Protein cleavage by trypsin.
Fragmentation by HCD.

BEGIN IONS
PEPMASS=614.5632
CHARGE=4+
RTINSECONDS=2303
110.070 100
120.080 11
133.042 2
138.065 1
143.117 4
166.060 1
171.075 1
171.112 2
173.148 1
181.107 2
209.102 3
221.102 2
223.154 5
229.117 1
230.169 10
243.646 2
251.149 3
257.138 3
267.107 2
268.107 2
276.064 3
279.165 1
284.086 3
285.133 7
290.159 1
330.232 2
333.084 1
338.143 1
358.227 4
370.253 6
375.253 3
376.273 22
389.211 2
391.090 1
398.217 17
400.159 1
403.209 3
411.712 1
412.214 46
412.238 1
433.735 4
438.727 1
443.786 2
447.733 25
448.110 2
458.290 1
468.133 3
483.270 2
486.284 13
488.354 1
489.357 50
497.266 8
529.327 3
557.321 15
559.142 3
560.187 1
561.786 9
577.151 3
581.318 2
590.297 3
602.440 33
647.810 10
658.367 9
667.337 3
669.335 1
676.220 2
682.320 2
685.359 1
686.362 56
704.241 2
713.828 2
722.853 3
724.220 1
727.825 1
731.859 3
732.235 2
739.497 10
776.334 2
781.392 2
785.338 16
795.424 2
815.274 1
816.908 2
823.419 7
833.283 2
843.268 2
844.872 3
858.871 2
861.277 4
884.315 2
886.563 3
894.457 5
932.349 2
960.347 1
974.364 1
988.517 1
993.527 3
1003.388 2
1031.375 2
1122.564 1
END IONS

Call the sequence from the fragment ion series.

The precursor ion at m/z 614.5632 carries charge 4+, so its neutral mass is 2454.224 Da.

Stepping through the y ions from the C-terminus, beginning from water plus a proton (19.018):
y1 376.273: +357.255 = K(+229.16)
y2 489.357: +113.084 = L/I
y3 602.440: +113.083 = L/I
y4 739.497: +137.057 = H
y5 886.563: +147.066 = F
MH+ - last y ion: 1568.67 = residues not identified by this step

We read the b series from the N-terminus, starting from a proton (1.007):
b1 358.227: +357.220 = Q with the terminal +229.16
b2 486.284: +128.057 = Q
b3 557.321: +71.037 = A
b4 686.362: +129.041 = E
b5 823.419: +137.057 = H
b6 894.457: +71.038 = A
b7 993.527: +99.070 = V
b8 1122.564: +129.037 = E

Across the two ladders, b 1122.564 to the complement of y 886.563: 447.11 = residues not identified by this step

Partial sequence: (tmt)-QQAEHAVE<447.11>FHLLK(tmt). L is written for L/I.

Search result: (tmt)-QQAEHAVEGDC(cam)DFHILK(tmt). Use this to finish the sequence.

GDC(cam)D weighs 447.106, for the gap of 447.11.
Total: 2454.237 Da calculated, 2454.224 Da from the precursor.

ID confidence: very high
Identified fragments: imm. H at 110.070, imm. F at 120.080, imm. C(cam) at 133.042, internal AV-CO at 143.117, internal AV at 171.112, internal HA-CO at 181.107, internal HA at 209.102, internal HI-CO at 223.154, internal VE at 229.117, whole tag at 230.169, internal HI at 251.149, internal FH-CO at 257.138, internal EH at 267.107, internal DC(cam) at 276.064, internal FH at 285.133, a1 at 330.232, internal GDC(cam) at 333.084, internal AEH at 338.143, b1 at 358.227, y4^2 at 370.253, y1 at 376.273, internal DC(cam)D at 391.090, internal FHI at 398.217, internal DFH at 400.159, b5-H2O^2 at 403.209, b5^2 at 412.214, b6-H2O^2 at 438.727, y5^2 at 443.786, b6^2 at 447.733, internal GDC(cam)D at 448.110, a2 at 458.290, b2 at 486.284, y2 at 489.357, b7^2 at 497.266, a3 at 529.327, b3 at 557.321, internal C(cam)DFH at 560.187, b8^2 at 561.786, y7^2 at 581.318, b9^2 at 590.297, y3 at 602.440, b10^2 at 647.810, a4 at 658.367, y9^2 at 667.337, b4-NH3 at 669.335, b4 at 686.362, y10-H2O^2 at 722.853, b11^2 at 727.825, y10^2 at 731.859, y4 at 739.497, b12-H2O^2 at 776.334, y11^2 at 781.392, b12^2 at 785.338, a5 at 795.424, y12^2 at 816.908, b5 at 823.419, b13^2 at 858.871, y5 at 886.563, b6 at 894.457, b7 at 993.527, b8 at 1122.564